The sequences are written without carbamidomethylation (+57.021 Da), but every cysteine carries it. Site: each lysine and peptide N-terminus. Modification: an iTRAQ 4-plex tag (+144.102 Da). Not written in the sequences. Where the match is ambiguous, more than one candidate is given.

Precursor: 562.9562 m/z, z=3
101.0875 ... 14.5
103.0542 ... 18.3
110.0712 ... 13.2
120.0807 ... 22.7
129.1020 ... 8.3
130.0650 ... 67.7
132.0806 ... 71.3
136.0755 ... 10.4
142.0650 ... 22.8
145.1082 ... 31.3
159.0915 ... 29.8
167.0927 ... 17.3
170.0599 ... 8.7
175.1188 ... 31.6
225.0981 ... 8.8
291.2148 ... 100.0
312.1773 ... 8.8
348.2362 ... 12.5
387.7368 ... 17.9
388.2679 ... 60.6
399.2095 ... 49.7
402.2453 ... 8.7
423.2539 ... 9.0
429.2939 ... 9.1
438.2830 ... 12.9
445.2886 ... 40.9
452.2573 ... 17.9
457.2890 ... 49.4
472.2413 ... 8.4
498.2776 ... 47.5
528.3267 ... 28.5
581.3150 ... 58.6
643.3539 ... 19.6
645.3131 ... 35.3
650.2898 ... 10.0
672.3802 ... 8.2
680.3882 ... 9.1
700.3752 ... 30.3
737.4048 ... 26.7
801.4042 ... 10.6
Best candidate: LAQAN(deam)GWGVM(ox)VSHR
Probability correct: 0.99
Chemical formula: C70[13C]3H115N22[15N]O21S
Calculated monoisotopic mass: 1685.8430 Da
Mass error: +2.3 ppm
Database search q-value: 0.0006
Protein: Alpha-enolase (ENO1, P06733)
Taxon: Homo sapiens
Measured neutral mass: 1685.847 Da
Ion assignments: [(175.1188, "y1"), (312.1773, "y2"), (399.2095, "y3"), (498.2776, "y4"), (645.3131, "y5"), (801.4042, "y7"), (457.2890, "b3"), (528.3267, "b4"), (643.3539, "b5"), (700.3752, "b6"), (581.3150, "y5-CH4SO"), (680.3882, "y6-CH4SO"), (737.4048, "y7-CH4SO"), (429.2939, "a3"), (672.3802, "a6"), (110.0712, "imm(H)"), (159.0915, "imm(W)"), (145.1082, "cleaved tag")]

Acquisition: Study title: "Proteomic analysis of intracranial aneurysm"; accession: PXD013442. Organism of origin: Homo sapiens. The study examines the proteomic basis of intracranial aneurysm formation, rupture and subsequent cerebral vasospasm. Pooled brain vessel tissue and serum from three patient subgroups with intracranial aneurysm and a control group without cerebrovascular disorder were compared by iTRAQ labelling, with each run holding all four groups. The sample: material: brain vessel tissue; groups in itraq mix: control and three intracranial aneurysm subgroups (pooled). The enzyme used for digestion was trypsin. The mass spectrometer used was LTQ Orbitrap, with HCD as the fragmentation method.